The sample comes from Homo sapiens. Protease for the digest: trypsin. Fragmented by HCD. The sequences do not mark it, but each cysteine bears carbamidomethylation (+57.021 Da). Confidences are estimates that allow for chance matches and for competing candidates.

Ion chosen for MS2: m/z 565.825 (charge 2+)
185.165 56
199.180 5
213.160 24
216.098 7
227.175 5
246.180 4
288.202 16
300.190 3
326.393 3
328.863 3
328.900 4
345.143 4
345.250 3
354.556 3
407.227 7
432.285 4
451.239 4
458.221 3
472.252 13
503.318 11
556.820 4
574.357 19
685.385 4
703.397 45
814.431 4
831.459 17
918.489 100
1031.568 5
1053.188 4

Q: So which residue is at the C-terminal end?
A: Residue: lysine (K).

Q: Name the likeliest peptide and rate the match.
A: VLSQQ[Deamidated]AASVVK (high, 99%)

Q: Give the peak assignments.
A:
* 918.49 = y9+
* 185.17 = a2+
* 703.40 = y7+
* 213.16 = b2+
* 574.36 = y6+
* 831.46 = y8+
* 503.32 = y5+
* 216.10 = int SQ
* 407.23 = y8-H2O++
* 1031.57 = y10+
* 814.43 = y8-NH3+
* 432.29 = y4+
* 556.82 = precursor-H2O++
* 345.14 = int SQQ[Deamidated]
* 451.24 = y9-NH3++
* 246.18 = y2+
* 685.39 = y7-H2O+
* 458.22 = int LSQQ[Deamidated]
* 300.19 = b3+
* 345.25 = y3+

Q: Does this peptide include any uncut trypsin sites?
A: No missed cleavages.

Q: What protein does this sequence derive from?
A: Adenylosuccinate lyase (ADSL, P30566), residues 405 to 415.

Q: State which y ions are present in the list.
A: y2, y3, y4, y5, y6, y7, y8, y9 and y10.

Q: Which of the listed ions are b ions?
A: b2 and b3.